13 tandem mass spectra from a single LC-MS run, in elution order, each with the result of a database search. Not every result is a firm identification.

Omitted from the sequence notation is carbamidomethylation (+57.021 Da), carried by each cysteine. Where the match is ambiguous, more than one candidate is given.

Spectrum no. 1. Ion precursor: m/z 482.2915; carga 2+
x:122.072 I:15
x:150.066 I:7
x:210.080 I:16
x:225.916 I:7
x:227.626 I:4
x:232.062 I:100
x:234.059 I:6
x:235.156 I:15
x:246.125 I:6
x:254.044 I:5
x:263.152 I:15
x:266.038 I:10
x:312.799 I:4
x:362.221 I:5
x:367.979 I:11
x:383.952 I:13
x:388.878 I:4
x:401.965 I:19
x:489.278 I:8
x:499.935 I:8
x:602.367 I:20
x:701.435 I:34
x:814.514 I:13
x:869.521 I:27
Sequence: TFLRLTGR (uncertain, 60%)
Matched peaks: 602.367: y5

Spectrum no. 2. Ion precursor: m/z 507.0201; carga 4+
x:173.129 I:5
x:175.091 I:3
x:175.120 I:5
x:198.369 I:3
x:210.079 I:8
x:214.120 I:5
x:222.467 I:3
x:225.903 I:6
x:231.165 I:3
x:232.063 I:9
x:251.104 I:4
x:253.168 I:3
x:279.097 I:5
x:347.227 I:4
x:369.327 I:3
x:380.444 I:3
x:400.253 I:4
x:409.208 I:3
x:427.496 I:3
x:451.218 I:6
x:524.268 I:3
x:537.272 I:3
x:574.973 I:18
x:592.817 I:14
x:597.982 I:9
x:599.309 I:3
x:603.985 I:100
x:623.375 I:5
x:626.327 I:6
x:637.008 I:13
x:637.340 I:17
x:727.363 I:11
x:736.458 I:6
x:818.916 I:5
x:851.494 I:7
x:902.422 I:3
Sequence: no confident match

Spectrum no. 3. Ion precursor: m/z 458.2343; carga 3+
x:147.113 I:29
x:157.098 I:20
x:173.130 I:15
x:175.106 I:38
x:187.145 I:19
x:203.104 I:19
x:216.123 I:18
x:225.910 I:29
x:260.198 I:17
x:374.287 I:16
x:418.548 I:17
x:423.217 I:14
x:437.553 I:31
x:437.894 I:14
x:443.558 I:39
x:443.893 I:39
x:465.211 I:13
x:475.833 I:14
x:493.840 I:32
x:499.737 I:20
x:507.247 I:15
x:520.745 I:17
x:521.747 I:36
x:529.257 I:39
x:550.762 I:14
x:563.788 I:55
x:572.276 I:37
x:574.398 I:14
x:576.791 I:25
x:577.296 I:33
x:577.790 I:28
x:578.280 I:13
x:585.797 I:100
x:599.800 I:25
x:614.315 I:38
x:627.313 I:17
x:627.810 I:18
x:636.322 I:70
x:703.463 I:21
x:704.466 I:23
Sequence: unknown

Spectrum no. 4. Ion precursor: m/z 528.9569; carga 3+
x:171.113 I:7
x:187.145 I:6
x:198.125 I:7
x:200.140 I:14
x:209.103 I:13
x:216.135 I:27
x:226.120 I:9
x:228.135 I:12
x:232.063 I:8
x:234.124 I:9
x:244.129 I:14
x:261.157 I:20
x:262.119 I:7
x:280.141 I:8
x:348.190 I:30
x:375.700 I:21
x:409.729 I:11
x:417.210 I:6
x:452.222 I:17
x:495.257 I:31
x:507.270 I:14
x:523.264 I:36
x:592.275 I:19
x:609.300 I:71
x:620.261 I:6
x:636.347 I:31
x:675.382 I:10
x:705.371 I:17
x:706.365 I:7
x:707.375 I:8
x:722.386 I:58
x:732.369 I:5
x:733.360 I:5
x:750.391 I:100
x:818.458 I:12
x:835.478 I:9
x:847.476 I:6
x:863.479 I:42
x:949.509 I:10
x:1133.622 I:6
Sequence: unassigned

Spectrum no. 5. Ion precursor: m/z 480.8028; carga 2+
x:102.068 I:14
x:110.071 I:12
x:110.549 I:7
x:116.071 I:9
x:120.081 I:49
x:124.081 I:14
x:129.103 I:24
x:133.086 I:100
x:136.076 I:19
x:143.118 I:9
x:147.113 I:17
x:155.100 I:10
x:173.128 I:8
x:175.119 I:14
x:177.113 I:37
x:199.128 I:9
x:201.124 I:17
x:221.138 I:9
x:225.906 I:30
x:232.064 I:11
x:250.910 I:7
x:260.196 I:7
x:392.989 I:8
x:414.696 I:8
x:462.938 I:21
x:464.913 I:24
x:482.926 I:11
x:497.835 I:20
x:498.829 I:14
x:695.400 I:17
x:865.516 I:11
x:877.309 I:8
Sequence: no reliable match

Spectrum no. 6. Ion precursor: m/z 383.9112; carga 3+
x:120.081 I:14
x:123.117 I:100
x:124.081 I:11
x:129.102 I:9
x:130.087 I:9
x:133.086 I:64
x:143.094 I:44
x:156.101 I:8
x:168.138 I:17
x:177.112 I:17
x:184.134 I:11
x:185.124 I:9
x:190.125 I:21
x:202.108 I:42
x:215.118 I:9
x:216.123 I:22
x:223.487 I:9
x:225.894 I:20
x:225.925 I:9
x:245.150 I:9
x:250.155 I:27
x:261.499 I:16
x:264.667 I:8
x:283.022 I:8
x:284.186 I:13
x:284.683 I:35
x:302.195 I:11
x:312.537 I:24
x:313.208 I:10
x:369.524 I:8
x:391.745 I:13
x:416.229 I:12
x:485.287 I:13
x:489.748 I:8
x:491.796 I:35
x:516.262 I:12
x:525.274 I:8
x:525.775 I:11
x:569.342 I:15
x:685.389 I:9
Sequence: no reliable match

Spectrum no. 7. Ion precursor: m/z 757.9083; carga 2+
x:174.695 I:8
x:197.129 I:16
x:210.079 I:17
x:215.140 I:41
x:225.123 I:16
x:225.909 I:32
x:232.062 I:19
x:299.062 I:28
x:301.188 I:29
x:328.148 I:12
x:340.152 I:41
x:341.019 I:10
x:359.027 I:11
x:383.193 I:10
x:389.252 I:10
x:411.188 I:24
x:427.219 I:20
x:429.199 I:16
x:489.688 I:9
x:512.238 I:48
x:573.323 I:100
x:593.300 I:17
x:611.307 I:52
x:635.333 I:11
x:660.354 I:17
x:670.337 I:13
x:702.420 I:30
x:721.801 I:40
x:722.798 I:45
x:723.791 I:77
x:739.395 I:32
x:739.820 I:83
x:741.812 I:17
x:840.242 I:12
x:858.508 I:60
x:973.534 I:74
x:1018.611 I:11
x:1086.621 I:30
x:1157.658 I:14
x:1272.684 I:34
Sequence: EIDALDGVELATLR (secure, 99%)
Mass error: +2.2 ppm
Matched peaks: 215.140: a2; 225.123: b2-H2O; 340.152: b3-H2O; 389.252: y3; 411.188: b4-H2O; 429.199: b4; 702.420: y6; 858.508: y8; 973.534: y9; 1086.621: y10; 1157.658: y11; 1272.684: y12

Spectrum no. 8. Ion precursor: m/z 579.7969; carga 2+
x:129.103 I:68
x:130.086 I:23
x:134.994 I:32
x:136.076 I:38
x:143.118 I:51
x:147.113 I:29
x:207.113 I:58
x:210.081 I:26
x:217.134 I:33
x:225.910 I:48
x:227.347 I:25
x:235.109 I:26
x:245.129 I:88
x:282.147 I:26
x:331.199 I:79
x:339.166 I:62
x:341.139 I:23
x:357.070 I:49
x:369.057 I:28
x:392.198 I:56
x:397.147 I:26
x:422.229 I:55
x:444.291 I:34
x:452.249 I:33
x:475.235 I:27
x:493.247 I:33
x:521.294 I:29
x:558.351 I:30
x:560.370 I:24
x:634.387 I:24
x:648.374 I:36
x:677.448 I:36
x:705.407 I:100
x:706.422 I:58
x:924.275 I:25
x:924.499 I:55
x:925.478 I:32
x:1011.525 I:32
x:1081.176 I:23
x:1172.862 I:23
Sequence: FSFEGFLPSK (probable, 90%)
Mass error: +3.0 ppm
Matched peaks: 129.103: y1-H2O; 130.086: y1-NH3; 147.113: y1; 207.113: a2; 235.109: b2; 331.199: y3; 648.374: y6; 924.499: y8; 1011.525: y9

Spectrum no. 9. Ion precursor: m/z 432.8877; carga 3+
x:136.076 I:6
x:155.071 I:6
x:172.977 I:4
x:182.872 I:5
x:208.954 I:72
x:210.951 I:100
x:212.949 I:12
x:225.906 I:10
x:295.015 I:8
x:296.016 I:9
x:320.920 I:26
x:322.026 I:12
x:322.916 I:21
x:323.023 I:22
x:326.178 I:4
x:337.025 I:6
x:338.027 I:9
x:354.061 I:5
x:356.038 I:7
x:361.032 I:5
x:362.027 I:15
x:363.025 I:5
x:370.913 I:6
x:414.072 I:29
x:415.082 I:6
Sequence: unknown

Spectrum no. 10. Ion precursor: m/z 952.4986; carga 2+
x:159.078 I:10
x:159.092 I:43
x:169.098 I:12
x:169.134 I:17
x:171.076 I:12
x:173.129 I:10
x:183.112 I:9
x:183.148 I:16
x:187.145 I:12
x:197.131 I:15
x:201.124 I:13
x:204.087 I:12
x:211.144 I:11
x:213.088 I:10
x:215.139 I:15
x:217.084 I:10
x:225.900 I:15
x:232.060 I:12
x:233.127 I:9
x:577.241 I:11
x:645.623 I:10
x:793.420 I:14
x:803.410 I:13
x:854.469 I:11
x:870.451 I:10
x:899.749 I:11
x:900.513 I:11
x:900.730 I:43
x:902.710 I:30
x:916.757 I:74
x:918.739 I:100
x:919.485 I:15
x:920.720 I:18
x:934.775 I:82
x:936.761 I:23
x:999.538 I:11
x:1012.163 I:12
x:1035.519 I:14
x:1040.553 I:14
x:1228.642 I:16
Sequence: no reliable match

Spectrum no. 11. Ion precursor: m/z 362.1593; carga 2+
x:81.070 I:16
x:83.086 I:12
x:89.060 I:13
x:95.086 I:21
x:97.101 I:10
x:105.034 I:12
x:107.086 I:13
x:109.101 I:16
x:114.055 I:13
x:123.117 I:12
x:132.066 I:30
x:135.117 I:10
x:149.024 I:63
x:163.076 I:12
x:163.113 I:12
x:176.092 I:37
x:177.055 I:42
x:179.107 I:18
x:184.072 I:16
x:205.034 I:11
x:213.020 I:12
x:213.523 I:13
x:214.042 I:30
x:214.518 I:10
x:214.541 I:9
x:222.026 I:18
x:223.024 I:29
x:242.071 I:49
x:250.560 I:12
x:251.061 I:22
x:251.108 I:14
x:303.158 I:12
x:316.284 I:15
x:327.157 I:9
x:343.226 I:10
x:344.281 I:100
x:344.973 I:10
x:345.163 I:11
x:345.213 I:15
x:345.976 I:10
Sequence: ADGSSMR (uncertain, 40%)
Matched peaks: none made

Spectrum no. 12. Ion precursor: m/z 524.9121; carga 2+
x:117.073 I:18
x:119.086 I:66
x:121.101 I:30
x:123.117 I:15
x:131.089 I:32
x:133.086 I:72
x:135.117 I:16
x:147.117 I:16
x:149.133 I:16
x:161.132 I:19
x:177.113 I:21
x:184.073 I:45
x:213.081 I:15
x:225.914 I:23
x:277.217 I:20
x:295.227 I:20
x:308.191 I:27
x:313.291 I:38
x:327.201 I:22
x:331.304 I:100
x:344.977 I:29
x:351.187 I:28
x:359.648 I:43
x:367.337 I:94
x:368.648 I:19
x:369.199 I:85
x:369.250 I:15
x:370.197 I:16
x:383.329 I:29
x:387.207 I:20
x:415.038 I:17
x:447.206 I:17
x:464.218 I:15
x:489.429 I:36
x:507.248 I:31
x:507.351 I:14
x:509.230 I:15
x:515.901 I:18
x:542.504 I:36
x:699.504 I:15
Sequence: no reliable match

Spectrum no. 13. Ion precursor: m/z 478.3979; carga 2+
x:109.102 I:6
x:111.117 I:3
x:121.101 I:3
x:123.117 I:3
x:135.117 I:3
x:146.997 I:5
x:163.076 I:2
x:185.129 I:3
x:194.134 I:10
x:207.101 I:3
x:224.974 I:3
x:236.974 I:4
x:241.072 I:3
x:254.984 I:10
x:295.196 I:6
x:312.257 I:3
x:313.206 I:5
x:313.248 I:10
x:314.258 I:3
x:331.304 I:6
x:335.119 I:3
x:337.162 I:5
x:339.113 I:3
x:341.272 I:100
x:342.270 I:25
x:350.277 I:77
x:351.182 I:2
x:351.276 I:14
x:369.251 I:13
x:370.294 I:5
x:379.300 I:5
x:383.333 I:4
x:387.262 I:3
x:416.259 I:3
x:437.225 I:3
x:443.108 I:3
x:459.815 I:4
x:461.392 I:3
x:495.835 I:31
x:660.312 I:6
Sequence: no peptide assigned

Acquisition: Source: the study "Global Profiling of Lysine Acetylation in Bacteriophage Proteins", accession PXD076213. For digestion, trypsin was used. These are HCD spectra acquired on Q Exactive HF.